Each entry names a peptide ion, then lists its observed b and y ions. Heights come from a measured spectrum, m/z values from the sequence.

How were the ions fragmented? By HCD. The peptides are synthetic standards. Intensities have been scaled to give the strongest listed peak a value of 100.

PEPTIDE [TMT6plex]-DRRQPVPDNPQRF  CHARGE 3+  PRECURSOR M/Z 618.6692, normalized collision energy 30
345.197: 33 <b1>
393.233: 7 <b4++>
491.293: 7 <b6++>
597.333: 100 <b8++>
654.354: 13 <b9++>
661.342: 47 <y5>
755.405: 33 <y12++>

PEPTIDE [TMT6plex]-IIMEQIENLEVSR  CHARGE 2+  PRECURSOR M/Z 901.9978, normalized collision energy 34
175.119: 31 <y1>
262.151: 10 <y2>
343.254: 100 <b1>
361.219: 28 <y3>
456.338: 60 <b2>
490.262: 8 <y4>
587.379: 32 <b3>
603.346: 9 <y5>
716.421: 37 <b4>
717.389: 35 <y6>
844.480: 64 <b5>
846.432: 19 <y7>
957.564: 26 <b6>
959.516: 17 <y8>
1086.607: 23 <b7>
1087.574: 35 <y9>
1200.650: 20 <b8>
1216.617: 30 <y10>
1313.734: 8 <b9>
1347.657: 61 <y11>
1442.776: 12 <b10>
1460.741: 88 <y12>
1541.845: 2 <b11>

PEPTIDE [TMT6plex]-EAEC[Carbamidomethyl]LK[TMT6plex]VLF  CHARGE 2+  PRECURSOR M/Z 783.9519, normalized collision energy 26
359.213: 14 <b1>
430.250: 6 <b2>
559.292: 9 <b3>
595.336: 30 <b6++>
644.870: 68 <b7++>
701.412: 100 <b8++>
719.323: 3 <b4>
735.497: 6 <y4>
832.407: 4 <b5>
848.581: 3 <y5>
1008.611: 6 <y6>
1137.654: 3 <y7>
1208.691: 7 <y8>

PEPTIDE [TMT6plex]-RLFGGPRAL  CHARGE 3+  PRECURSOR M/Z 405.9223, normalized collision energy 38
132.102: 29 <y1>
193.639: 37 <b1++>
203.139: 10 <y2>
228.650: 10 <y4++>
250.181: 4 <b2++>
257.161: 2 <y5++>
323.716: 4 <b3++>
352.226: 10 <b4++>
359.240: 6 <y3>
380.737: 99 <b5++>
386.271: 2 <b1>
429.263: 16 <b6++>
456.293: 30 <y4>
513.314: 32 <y5>
570.336: 100 <y6>
703.445: 2 <b4>
717.404: 32 <y7>
760.467: 6 <b5>
830.488: 12 <y8>
857.519: 3 <b6>